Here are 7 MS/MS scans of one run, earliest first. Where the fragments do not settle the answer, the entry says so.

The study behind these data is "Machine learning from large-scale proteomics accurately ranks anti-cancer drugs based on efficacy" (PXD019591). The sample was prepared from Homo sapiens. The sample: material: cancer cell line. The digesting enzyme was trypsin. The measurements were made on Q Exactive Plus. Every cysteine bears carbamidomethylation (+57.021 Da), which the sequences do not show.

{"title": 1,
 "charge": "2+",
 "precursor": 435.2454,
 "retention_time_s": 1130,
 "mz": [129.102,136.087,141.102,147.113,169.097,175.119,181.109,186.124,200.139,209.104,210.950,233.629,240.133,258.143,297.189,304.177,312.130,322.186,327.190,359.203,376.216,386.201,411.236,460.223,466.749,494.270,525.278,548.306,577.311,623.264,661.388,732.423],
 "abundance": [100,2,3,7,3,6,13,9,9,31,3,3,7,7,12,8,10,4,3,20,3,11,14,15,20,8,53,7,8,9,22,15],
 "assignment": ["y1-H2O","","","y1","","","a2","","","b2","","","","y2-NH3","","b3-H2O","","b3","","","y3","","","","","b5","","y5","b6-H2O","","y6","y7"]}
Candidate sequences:
- HAITATQK (very strong)

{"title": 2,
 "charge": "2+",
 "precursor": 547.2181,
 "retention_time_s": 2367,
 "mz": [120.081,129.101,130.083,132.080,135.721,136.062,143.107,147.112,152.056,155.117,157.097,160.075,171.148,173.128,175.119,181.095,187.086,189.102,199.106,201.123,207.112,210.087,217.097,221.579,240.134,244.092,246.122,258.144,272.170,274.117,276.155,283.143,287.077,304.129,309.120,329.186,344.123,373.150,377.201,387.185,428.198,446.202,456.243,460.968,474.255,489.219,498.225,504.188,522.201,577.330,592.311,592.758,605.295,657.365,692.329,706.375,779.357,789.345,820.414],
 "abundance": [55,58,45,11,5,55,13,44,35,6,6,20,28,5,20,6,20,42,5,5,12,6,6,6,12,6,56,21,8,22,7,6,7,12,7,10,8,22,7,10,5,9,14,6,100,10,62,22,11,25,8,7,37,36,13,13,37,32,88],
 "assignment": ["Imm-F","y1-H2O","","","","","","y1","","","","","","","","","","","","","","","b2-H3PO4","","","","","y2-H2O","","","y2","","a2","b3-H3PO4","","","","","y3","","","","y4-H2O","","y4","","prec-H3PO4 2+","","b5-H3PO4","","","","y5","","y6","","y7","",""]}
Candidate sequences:
- S(ph)FSSMPTEK (very strong)

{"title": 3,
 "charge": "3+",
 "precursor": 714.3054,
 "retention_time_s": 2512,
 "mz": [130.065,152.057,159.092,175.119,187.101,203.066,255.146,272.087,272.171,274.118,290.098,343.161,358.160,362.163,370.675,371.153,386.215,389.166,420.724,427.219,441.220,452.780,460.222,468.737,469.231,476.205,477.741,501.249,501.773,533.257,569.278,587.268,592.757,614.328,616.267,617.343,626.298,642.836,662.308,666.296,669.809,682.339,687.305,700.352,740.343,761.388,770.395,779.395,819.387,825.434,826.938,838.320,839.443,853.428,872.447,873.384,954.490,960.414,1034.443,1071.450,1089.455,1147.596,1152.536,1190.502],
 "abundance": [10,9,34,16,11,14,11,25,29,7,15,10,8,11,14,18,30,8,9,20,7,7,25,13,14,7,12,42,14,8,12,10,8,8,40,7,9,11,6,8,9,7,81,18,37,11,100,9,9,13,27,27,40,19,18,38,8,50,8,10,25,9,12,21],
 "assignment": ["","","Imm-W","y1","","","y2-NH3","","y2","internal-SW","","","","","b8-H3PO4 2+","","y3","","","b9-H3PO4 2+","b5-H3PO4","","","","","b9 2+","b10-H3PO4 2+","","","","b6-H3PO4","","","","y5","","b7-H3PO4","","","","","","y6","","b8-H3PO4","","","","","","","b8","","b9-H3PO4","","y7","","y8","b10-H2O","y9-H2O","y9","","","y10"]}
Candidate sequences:
- RGSAS(ph)QGNLTESWADDNPR (weak)
- RGS(ph)ASQGNLTESWADDNPR (weak)
The fragments leave the site open.

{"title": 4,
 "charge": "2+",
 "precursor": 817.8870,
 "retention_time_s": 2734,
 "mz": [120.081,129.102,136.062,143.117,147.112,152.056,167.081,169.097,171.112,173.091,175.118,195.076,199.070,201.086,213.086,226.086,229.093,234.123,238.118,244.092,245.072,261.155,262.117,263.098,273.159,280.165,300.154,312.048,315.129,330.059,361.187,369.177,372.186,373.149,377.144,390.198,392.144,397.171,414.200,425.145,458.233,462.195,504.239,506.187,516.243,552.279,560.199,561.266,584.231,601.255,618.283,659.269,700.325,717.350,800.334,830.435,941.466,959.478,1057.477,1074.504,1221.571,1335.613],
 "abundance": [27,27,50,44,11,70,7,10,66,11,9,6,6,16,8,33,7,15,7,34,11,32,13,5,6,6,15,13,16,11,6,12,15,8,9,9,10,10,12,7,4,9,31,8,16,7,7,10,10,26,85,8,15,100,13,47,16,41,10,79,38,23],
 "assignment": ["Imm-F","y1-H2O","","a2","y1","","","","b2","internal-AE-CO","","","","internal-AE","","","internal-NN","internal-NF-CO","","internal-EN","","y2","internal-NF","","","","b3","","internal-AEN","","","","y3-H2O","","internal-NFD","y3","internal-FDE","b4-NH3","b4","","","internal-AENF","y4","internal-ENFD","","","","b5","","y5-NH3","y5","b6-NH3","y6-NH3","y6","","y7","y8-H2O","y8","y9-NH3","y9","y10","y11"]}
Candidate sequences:
- VAENFDEIVNNENK (very strong)

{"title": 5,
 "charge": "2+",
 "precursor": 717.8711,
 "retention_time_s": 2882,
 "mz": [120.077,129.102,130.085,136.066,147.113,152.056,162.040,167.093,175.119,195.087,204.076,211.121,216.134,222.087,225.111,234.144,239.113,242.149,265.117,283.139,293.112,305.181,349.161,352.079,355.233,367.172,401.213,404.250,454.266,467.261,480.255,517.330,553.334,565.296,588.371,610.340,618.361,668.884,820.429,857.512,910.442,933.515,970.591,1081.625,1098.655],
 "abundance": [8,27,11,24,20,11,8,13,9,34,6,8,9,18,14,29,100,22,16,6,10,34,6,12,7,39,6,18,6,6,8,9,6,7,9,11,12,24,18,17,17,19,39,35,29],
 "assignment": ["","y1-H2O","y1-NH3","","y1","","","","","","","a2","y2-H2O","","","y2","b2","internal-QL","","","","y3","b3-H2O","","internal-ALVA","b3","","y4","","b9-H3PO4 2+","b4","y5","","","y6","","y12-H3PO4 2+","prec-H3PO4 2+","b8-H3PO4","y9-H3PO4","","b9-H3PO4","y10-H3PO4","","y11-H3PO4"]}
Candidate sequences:
- THQLS(ph)SLALVASK (weak)
- THQLSS(ph)LALVASK (weak)
The fragments leave the site open.

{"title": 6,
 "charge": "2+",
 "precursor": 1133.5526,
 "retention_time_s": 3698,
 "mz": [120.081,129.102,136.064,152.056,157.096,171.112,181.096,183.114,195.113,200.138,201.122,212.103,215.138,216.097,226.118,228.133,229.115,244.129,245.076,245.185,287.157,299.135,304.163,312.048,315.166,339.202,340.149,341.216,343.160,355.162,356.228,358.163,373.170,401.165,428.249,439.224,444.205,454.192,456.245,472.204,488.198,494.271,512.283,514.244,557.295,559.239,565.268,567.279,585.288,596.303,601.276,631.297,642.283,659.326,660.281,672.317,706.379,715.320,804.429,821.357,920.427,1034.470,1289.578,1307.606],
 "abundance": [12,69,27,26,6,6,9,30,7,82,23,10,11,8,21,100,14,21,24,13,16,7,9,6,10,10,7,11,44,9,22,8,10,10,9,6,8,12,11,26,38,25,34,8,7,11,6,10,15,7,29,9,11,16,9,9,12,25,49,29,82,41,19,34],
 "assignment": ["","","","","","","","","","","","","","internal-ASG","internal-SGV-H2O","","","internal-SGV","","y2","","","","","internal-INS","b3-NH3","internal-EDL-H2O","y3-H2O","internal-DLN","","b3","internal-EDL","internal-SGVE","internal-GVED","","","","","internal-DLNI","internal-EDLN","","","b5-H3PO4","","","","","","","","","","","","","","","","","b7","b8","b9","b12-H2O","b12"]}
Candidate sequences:
- KINSS(ph)PNVNTTASGVEDLNII (moderate)
- KINS(ph)SPNVNTTASGVEDLNII (very weak)
The fragments leave the site open.

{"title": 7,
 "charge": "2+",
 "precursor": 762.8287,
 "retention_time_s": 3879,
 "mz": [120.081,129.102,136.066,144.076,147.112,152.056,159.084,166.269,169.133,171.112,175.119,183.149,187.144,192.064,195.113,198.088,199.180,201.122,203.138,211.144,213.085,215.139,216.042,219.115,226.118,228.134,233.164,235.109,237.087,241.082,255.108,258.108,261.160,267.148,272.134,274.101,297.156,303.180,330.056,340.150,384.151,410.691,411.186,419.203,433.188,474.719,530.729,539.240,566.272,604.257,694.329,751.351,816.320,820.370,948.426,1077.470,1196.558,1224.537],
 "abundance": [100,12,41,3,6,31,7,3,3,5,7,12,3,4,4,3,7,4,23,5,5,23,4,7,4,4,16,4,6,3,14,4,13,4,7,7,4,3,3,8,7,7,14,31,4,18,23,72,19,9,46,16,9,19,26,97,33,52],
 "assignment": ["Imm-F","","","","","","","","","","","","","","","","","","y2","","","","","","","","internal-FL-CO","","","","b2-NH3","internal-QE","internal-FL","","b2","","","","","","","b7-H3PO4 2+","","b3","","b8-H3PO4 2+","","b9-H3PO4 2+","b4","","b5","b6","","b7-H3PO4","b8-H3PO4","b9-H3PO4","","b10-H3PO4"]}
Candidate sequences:
- DRFFQGS(ph)QEFLA (very strong)